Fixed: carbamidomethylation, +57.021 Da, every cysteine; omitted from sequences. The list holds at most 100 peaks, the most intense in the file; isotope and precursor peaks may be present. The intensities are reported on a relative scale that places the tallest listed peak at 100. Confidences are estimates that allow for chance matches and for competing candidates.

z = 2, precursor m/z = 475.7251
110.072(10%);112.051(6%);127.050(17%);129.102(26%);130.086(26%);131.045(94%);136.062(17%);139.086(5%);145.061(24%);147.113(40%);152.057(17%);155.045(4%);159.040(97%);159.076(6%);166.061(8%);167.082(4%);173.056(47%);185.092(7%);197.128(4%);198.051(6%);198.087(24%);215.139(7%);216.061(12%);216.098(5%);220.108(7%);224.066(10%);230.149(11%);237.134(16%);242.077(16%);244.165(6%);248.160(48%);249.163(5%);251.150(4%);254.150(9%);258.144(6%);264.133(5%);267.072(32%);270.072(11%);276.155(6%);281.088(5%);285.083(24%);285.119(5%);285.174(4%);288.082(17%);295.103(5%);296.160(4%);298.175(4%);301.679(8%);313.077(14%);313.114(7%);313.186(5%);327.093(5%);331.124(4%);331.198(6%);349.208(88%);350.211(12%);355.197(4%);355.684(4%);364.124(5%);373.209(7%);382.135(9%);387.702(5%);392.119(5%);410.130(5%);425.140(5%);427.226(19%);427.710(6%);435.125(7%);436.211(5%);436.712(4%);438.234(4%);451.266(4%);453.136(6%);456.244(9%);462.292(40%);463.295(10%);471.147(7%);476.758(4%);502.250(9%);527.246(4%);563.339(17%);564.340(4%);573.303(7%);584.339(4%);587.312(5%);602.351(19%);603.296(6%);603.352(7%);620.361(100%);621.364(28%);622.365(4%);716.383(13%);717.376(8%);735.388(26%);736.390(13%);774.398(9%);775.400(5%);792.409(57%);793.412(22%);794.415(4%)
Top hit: (+43.01)-DGDGTITTK
Match confidence: 0.99
Modified residues: carbamylation on the N-terminus | Calculated mass: 949.4353 Da | Error: +0.4 ppm | Bond coverage: 8 of 8 | Neutral mass: 949.436 Da | Order taken from the database: none
Matched peaks:
620.36 y6
159.04 b1
131.05 a1
349.21 y3
792.41 y8
248.16 y2
173.06 GD internal
147.11 y1
462.29 y4
621.36 y6 isotope
129.10 y1-H2O
735.39 y7
130.09 y1-NH3
145.06 GD-CO internal
793.41 y8 isotope
602.35 y6-H2O
563.34 y5
313.08 b3-H2O
736.39 y7 isotope
350.21 y3 isotope
216.06 b2
230.15 y2-H2O
463.30 y4 isotope
774.40 y8-H2O
301.68 y6-H2O 2+
717.38 y7-H2O
215.14 TI internal
603.35 y6-H2O isotope
373.21 GTIT internal
471.15 b5-H2O
159.08 GT internal
331.20 y3-H2O
198.05 b2-H2O
387.70 y8-H2O 2+
249.16 y2 isotope
775.40 y8-H2O isotope
197.13 TI-H2O internal
622.37 y6 2nd isotope
564.34 y5 isotope
794.42 y8 2nd isotope
331.12 GDGT internal

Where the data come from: The sample derives from Homo sapiens. Tissue lysis, tryptic digestion, phosphopeptide enrichment, LC-MS/MS on a Q Exactive. Digestion: trypsin. These are HCD spectra.